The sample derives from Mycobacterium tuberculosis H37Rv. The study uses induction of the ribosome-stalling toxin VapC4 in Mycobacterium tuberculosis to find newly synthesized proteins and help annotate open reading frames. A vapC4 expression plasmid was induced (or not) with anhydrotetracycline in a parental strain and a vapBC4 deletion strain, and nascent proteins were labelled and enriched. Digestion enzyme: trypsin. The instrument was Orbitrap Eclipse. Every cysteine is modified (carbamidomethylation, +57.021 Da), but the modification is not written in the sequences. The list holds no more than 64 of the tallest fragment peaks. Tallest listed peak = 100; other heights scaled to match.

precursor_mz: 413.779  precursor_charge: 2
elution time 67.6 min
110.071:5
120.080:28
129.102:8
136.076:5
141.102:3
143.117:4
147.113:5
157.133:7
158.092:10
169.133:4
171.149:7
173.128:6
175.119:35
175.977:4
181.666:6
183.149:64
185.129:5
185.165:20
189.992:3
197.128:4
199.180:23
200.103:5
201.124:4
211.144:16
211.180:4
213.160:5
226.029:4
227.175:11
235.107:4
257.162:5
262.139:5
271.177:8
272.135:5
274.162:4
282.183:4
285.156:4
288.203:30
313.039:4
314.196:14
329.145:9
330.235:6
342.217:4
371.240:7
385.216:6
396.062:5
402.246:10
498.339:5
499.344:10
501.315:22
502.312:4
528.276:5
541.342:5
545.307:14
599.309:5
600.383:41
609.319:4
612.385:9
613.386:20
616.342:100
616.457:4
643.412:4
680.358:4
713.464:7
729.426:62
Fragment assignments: y1 = 175.119, y3 = 402.246, y4 = 501.315, y5 = 600.383, y6 = 713.464, b2 = 227.175, y1-NH3 = 158.092, y2-NH3 = 272.135, y3-NH3 = 385.216, a2 = 199.180
Peptide candidates:
1) LLVVINR (0.98)
Chemical formula: C38H71N11O9
Monoisotopic mass: 825.5436 Da
Share of listed intensity explained: 22%
Cleavages seen: 5 of 6
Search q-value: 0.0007
Protein match: Uncharacterized protein Rv2923c (Rv2923c, P9WL19)
Precursor neutral mass: 825.543 Da
Stretches of unproven order: I5-N6